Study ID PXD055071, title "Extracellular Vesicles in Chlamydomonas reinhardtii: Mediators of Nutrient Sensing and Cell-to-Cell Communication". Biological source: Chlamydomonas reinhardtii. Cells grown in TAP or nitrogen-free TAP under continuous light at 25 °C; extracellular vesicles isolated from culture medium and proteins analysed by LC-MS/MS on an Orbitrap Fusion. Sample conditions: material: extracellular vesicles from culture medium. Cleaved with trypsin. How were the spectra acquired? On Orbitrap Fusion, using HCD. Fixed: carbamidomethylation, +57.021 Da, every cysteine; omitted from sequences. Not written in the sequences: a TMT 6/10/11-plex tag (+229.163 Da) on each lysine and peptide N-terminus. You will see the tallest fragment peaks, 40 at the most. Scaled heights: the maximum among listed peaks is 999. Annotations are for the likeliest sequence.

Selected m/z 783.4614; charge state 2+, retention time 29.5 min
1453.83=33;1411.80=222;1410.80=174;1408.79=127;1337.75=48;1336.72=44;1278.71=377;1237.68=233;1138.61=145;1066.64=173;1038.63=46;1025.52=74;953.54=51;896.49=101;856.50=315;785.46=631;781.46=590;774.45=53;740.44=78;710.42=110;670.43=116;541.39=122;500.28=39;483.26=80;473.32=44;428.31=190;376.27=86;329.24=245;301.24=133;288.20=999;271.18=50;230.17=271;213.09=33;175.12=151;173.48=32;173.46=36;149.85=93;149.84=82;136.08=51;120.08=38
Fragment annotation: 175.12 = y1, 213.09 = int(PD), 230.17 = cleaved tag, 271.18 = y2-17, 288.20 = y2, 301.24 = a1, 329.24 = b1, 428.31 = b2, 483.26 = y4-17, 500.28 = y4, 541.39 = b3, 670.43 = b4, 710.42 = y6, 774.45 = precursor-18^2+, 781.46 = y7, 785.46 = b5, 856.50 = b6, 896.49 = y8, 953.54 = b7, 1025.52 = y9, 1066.64 = b8, 1138.61 = y10, 1237.68 = y11, 1278.71 = b10
Potential peptides: {"VVLEDAPLPDIR": "99%"}
Modified residues: only the fixed ones
Formula: C68[13C]4H121N16[15N]O21
Calculated mass: 1564.9027 Da
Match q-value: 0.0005
Organism: Chlamydomonas reinhardtii
Precursor neutral mass: 1564.908 Da
Residues the ladder does not order: P9-D10